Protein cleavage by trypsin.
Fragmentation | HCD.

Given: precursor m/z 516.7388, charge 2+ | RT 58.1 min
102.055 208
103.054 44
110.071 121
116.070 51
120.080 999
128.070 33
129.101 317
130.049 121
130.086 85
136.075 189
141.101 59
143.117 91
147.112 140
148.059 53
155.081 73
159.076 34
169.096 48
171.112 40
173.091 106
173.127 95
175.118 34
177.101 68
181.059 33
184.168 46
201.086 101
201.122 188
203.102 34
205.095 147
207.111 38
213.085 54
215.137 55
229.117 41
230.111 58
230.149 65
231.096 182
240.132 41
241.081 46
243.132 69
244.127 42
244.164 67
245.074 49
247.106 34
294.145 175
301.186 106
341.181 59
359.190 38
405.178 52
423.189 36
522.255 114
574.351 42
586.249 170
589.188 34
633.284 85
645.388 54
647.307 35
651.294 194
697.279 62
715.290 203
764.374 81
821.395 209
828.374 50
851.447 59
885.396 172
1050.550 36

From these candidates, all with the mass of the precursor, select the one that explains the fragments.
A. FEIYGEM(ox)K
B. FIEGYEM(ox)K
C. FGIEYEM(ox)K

C (FGIEYEM(ox)K). The b and y ions that match come to 4 for A, 5 for B and 8 for C.

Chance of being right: 99%
Peak labels: 102.055 -> immonium E | 120.080 -> immonium F | 129.101 -> y1-H2O | 130.086 -> y1-NH3 | 136.075 -> immonium Y | 147.112 -> y1 | 177.101 -> a2 | 205.095 -> b2 | 230.149 -> y2-CH4SO | 294.145 -> y2 | 359.190 -> y3-CH4SO | 405.178 -> y3-H2O | 423.189 -> y3 | 522.255 -> y4-CH4SO | 586.249 -> y4 | 651.294 -> y5-CH4SO | 697.279 -> y5-H2O | 715.290 -> y5 | 764.374 -> y6-CH4SO | 821.395 -> y7-CH4SO | 828.374 -> y6 | 885.396 -> y7